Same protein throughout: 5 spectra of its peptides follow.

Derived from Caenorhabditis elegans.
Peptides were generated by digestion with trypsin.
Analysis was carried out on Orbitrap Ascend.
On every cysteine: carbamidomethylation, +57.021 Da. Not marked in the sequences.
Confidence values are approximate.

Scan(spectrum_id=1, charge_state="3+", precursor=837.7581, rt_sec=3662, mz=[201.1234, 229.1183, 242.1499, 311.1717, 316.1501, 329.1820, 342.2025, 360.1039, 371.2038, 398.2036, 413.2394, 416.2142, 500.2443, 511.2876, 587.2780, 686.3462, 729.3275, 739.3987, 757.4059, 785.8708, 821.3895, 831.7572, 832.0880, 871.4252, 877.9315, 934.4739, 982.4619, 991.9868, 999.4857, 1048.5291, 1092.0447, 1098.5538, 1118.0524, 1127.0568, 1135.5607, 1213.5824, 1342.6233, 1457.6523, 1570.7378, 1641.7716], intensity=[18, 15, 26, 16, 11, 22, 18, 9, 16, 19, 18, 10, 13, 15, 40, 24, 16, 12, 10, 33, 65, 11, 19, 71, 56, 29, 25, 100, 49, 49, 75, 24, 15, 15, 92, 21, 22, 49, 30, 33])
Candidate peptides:
1. AGLSSIDLLALDEDVQGQVSESHK [99%]
What each peak is: y_3 at 371.2038; y_4 at 500.2443; y_5 at 587.2780; y_6 at 686.3462; y_8 at 871.4252; y_9 at 999.4857; y_10 at 1098.5538; y_11 at 1213.5824; y_12 at 1342.6233; y_13 at 1457.6523; y_13^2+ at 729.3275; y_14 at 1570.7378; y_14^2+ at 785.8708; y_15 at 1641.7716; y_15^2+ at 821.3895; y_16^2+ at 877.9315; y_17^2+ at 934.4739; y_18^2+ at 991.9868; y_19^2+ at 1048.5291; y_20^2+ at 1092.0447; y_21^2+ at 1135.5607; b_3 at 242.1499; b_4 at 329.1820; b_5 at 416.2142; b_8 at 757.4059; y_9-NH3 at 982.4619; y_21-NH3^2+ at 1127.0568; b_4-H2O at 311.1717; b_5-H2O at 398.2036; b_6-H2O at 511.2876; b_8-H2O at 739.3987; p-H2O^3+ at 831.7572; p-NH3^3+ at 832.0880; int. LS at 201.1234; int. ID at 229.1183; int. SID at 316.1501; int. IDL at 342.2025; int. DED at 360.1039; int. DLLA at 413.2394

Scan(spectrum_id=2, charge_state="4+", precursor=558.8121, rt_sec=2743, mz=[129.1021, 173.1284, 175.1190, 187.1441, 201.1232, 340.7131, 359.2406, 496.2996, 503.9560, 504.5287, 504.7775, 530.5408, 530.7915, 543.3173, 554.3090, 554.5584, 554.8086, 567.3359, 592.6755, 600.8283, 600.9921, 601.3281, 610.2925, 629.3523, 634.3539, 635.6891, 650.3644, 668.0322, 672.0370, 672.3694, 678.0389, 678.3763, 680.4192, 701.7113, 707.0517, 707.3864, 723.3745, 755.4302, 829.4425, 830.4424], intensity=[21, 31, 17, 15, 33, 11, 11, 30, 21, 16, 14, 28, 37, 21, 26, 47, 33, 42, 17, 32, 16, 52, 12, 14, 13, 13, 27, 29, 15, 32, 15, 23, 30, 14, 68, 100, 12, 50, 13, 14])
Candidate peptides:
1. LSQEHKPLVDYNKLAHALR [99%]
What each peak is: y_1 at 175.1190; y_3 at 359.2406; y_4 at 496.2996; y_5 at 567.3359; y_6 at 680.4192; y_6^2+ at 340.7131; y_9^2+ at 543.3173; y_10^2+ at 600.8283; y_11^2+ at 650.3644; y_13^2+ at 755.4302; y_13^3+ at 503.9560; y_17^3+ at 678.0389; y_18^3+ at 707.0517; y_18^4+ at 530.5408; b_2 at 201.1232; b_6 at 723.3745; a_2 at 173.1284; p-H2O^4+ at 554.3090; p-NH3^4+ at 554.5584; y_18^4+ 13C at 530.7915; p-NH3^4+ 13C at 554.8086; y_17^3+ 13C at 678.3763; y_18^3+ 13C at 707.3864

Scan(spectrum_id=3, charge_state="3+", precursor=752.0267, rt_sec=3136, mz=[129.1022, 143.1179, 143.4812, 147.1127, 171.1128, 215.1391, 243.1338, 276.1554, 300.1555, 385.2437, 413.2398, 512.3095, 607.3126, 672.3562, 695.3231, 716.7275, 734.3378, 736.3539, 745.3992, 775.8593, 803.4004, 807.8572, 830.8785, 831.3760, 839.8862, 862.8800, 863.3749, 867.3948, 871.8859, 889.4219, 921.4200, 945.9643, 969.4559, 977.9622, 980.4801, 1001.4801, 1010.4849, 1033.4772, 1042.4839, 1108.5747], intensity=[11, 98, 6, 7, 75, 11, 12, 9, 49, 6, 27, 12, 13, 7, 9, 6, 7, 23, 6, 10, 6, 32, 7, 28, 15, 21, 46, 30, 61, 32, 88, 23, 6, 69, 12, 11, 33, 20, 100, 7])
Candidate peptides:
1. AVELVQM[Oxidation]DEDKLMEAM[Oxidation]IEK [99%]
What each peak is: y_1 at 147.1127; y_2 at 276.1554; y_5 at 607.3126; y_6 at 736.3539; y_7 at 867.3948; y_8 at 980.4801; y_9 at 1108.5747; y_12^2+ at 734.3378; y_13^2+ at 807.8572; y_14^2+ at 871.8859; y_15^2+ at 921.4200; y_16^2+ at 977.9622; y_17^2+ at 1042.4839; y_17^3+ at 695.3231; b_2 at 171.1128; b_3 at 300.1555; b_4 at 413.2398; b_5 at 512.3095; y_1-H2O at 129.1022; y_6-CH4SO at 672.3562; y_7-CH4SO at 803.4004; y_13-CH4SO^2+ at 775.8593; y_14-CH4SO^2+ at 839.8862; y_14-H2O^2+ at 862.8800; y_14-NH3^2+ at 863.3749; y_15-CH4SO^2+ at 889.4219; y_16-CH4SO^2+ at 945.9643; y_16-NH3^2+ at 969.4559; y_17-CH4SO^2+ at 1010.4849; y_17-H2O^2+ at 1033.4772; a_2 at 143.1179; a_4 at 385.2437; int. EL-CO at 215.1391; int. EL at 243.1338

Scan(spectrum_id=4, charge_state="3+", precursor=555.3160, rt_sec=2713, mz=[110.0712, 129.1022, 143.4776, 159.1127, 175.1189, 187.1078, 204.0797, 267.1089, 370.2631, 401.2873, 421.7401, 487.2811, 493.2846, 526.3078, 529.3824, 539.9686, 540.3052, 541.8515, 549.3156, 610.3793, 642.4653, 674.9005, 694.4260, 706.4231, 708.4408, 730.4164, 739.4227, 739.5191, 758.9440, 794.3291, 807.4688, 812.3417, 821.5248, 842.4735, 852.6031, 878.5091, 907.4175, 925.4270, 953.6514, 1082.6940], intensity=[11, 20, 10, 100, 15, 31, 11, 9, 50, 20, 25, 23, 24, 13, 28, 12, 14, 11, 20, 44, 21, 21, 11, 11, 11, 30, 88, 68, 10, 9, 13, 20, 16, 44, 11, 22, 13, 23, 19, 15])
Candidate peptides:
1. SVEEHETLPLKIIR [99%]
What each peak is: y_1 at 175.1189; y_3 at 401.2873; y_4 at 529.3824; y_5 at 642.4653; y_6 at 739.5191; y_6^2+ at 370.2631; y_7 at 852.6031; y_8 at 953.6514; y_9 at 1082.6940; y_9^2+ at 541.8515; y_10^2+ at 610.3793; y_11^2+ at 674.9005; y_12^2+ at 739.4227; y_12^3+ at 493.2846; y_13^3+ at 526.3078; b_2 at 187.1078; b_7 at 812.3417; b_8 at 925.4270; y_12-H2O^2+ at 730.4164; b_7-H2O at 794.3291; b_8-H2O at 907.4175; a_2 at 159.1127; p-H2O^3+ at 549.3156; int. EH at 267.1089; immonium H at 110.0712

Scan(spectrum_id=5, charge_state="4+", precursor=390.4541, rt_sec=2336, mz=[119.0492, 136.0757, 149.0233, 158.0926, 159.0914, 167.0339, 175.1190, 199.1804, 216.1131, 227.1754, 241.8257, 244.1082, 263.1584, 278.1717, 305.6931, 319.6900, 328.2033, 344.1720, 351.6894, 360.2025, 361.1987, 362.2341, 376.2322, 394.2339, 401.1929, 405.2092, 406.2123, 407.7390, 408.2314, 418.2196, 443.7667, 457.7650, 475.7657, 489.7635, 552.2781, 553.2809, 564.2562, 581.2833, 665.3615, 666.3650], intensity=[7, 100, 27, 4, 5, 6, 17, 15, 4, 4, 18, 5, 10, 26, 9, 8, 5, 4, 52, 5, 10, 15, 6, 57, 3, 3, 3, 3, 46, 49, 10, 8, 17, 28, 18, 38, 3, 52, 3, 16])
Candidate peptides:
1. RRLEM[Oxidation]IYYGWR [99%]
What each peak is: y_1 at 175.1190; y_2 at 361.1987; y_3 at 418.2196; y_4 at 581.2833; b_4^2+ at 278.1717; b_5^2+ at 351.6894; b_6^2+ at 408.2314; b_7^2+ at 489.7635; y_1-NH3 at 158.0926; y_2-NH3 at 344.1720; y_3-NH3 at 401.1929; y_4-NH3 at 564.2562; int. GW-CO at 216.1131; int. GW at 244.1082; immonium Y at 136.0757; immonium W at 159.0914

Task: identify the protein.
Zinc finger protein sdc-3 (sdc-3, P34706).